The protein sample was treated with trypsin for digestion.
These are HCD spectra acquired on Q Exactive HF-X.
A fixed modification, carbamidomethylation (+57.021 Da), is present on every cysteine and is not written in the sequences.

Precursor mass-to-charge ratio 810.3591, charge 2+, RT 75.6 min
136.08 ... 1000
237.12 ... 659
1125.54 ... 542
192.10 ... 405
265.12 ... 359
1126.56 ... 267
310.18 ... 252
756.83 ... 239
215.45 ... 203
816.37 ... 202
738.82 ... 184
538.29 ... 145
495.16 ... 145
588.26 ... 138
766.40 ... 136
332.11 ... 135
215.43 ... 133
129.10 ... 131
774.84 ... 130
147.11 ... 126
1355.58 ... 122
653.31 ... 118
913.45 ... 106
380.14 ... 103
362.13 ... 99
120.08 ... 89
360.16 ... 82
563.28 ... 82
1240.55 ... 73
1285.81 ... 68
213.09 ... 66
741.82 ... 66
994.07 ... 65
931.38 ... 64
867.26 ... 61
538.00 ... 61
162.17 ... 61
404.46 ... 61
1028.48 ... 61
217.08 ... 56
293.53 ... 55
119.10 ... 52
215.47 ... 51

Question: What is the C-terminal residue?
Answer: Lysine, symbol K.

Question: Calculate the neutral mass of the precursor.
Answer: That works out to 1618.704 Da: (m/z − 1.00728) × 2.

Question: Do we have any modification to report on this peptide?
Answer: Negative.

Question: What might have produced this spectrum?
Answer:
1. YTDDPDFLDLDYK (0.99)

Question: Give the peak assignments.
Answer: immonium F (120.08), y1-H2O (129.10), immonium Y (136.08), y1 (147.11), DP internal (213.09), TD internal (217.08), a2 (237.12), b2 (265.12), y2 (310.18), TDD internal (332.11), PDF internal (360.16), b3-H2O (362.13), b3 (380.14), b4 (495.16), y4 (538.29), y9²⁺ (563.28), PDFLD internal (588.26), y5 (653.31), y6 (766.40), y7 (913.45), y8 (1028.48), y9 (1125.54), y10 (1240.55), y11 (1355.58)

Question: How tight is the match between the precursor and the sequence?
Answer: theoretical_mz=810.3592; error=-0.1 ppm.

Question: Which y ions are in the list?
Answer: y1, y2, y4, y5, y6, y7, y8, y9, y10 and y11.

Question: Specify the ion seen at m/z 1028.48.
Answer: Peak m/z 1028.48 -> y8: the last 8 residues (DFLDLDYK), charge 1+.